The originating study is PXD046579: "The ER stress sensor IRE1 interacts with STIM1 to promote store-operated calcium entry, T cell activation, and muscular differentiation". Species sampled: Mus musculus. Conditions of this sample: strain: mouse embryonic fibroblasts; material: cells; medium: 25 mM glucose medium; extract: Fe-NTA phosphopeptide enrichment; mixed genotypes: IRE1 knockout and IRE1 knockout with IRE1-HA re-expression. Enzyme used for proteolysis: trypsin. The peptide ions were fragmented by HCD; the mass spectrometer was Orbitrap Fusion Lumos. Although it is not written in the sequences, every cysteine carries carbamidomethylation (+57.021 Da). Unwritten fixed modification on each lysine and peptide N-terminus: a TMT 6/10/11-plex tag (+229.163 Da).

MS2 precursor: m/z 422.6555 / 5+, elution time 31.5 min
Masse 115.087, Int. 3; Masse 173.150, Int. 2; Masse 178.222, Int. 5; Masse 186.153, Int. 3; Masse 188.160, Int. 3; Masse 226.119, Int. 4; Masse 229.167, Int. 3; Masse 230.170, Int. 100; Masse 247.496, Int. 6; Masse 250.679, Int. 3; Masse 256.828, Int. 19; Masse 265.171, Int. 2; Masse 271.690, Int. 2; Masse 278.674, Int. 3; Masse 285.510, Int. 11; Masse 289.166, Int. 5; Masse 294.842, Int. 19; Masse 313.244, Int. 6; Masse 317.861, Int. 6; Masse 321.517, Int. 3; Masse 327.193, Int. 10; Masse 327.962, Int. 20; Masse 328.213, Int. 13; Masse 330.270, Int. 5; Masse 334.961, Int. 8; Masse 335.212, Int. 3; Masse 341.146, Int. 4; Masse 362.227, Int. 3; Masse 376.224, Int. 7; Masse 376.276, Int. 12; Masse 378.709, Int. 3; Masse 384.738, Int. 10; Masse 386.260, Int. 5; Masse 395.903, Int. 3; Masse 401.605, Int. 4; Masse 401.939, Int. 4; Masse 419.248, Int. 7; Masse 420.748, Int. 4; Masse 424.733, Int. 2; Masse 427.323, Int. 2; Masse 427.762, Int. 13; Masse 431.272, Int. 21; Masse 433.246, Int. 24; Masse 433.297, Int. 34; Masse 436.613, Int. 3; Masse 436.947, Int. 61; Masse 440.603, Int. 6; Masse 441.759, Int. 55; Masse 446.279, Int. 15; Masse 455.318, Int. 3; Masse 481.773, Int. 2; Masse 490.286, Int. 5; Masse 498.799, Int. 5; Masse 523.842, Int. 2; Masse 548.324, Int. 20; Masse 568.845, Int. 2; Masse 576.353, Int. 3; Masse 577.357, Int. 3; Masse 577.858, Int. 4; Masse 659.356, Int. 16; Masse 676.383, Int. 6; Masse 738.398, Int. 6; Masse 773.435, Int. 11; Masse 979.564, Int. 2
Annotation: [(226.119, "PQ internal"), (230.170, "cleaved tag"), (256.828, "b(4)+++"), (271.690, "b(2)++"), (294.842, "b(5)+++"), (327.193, "b(6)+++"), (341.146, "PEN internal"), (376.224, "b(4)-NH3++"), (376.276, "y(1)+"), (378.709, "y(5)-NH3++"), (384.738, "b(4)++"), (419.248, "precursor-NH3^5"), (427.323, "PK-CO internal"), (433.246, "b(5)-NH3++"), (433.297, "y(2)+"), (441.759, "b(5)++"), (446.279, "b(7)+++"), (455.318, "PK internal"), (481.773, "b(6)-NH3++"), (490.286, "b(6)++"), (548.324, "y(3)+"), (659.356, "y(4)-NH3+"), (676.383, "y(4)+"), (773.435, "y(5)+"), (979.564, "b(6)+")]
Proposed sequence: RRPENPKPQDGK
Estimated confidence: 0.99
Modified residues: only the fixed ones
Molecular formula: C83[13C]12H160N25[15N]3O25
Intensity explained: 59%
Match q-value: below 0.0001
Protein: Y-box-binding protein 1 (Ybx1, P62960)
Protein positions: 288-299